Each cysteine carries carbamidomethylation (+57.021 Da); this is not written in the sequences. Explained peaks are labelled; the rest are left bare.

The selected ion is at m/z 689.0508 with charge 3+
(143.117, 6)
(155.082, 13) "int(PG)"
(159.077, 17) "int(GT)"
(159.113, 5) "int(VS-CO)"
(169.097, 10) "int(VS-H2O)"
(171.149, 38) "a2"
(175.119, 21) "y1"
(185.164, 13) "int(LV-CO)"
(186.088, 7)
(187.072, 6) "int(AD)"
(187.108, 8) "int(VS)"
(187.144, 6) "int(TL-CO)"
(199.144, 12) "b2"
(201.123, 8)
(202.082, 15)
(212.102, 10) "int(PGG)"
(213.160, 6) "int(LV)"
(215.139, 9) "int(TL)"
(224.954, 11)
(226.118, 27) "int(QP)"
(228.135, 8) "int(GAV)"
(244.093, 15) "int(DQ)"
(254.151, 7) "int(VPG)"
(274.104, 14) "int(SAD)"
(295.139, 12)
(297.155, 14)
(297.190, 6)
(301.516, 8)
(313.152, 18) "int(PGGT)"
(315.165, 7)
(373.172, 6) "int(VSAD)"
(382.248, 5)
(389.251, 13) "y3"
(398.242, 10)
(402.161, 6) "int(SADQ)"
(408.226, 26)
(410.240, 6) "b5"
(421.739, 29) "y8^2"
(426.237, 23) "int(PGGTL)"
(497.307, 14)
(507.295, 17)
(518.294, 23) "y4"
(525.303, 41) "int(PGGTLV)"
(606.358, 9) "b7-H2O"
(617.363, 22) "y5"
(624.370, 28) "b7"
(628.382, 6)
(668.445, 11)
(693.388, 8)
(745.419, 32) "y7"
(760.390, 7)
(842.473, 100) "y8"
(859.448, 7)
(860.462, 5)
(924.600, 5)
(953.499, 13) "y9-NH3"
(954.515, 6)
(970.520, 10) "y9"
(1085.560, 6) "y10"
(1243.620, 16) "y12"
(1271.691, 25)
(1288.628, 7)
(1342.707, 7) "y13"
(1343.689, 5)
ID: VVPGGTLVVSADQPGAVELTR - secure, 99%
Molecular formula: C90H153N25O30
Calculated monoisotopic mass: 2064.1215 Da
Share of listed intensity explained: 72%
Backbone bonds with an ion: 13 of 20
Observed mass: 2064.131 Da
Residues the ladder does not order: P3-G5, T6-L7, S10-A11, G15-A16, L19-T20

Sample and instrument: The analysed material came from Streptomyces peucetius subsp. caesius. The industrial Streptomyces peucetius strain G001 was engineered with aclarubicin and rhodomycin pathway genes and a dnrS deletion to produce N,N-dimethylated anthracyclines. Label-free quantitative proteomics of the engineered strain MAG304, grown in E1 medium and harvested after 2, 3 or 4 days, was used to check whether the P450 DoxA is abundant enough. Proteolysis: trypsin. Run on Q Exactive HF, fragmented with HCD.